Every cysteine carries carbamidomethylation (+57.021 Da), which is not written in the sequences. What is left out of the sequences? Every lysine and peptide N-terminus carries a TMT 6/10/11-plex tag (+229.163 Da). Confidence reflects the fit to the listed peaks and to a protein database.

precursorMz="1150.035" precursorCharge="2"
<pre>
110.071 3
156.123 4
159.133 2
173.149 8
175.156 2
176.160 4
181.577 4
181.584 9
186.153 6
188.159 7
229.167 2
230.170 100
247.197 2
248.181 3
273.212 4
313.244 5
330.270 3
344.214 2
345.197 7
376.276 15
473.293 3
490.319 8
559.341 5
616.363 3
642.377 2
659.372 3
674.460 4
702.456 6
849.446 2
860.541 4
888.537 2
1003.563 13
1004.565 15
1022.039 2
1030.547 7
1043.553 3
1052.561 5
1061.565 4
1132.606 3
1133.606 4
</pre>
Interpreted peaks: 376.276 -> y1 +K, 490.319 -> y2 +N, 345.197 -> b1 +D, 702.456 -> b2 +K, 888.537 -> b3 +W, 1003.563 -> b4 +D, 1132.606 -> b5 +E, 473.293 -> y2-NH3, 559.341 -> y3-H3PO4, 674.460 -> a2, 860.541 -> a3, 659.372 -> int KWD, 230.170 -> tag ion, 1004.565 -> b4 isotope, 1133.606 -> b5 isotope
Sequences that fit:
* DKWDEQS(+79.97)NTS(+79.97)NK (possible, 60%)
* DKWDEQSNT(+79.97)S(+79.97)NK (unlikely, 30%)
* DKWDEQS(+79.97)NT(+79.97)SNK (unlikely, 5%)
The peaks do not settle the modification site.
Taxon: Plasmodium falciparum

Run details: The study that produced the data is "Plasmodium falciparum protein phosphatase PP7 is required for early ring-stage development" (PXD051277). The sample was taken from Plasmodium falciparum 3D7. Experimental condition: strain: 3D7 DiCre PP7-HA:loxP; material: schizonts (saponin-lysed parasite pellet); medium: RPMI 1640 with Albumax II in human erythrocytes; extract: SMOAC phosphopeptide enrichment, basic reversed-phase fractionation; tmt channels: vehicle (DMSO) vs rapamycin-induced PP7 disruption, 5 each; fraction: fraction 4. The peptides result from digestion with trypsin. Acquired on Orbitrap Eclipse with HCD.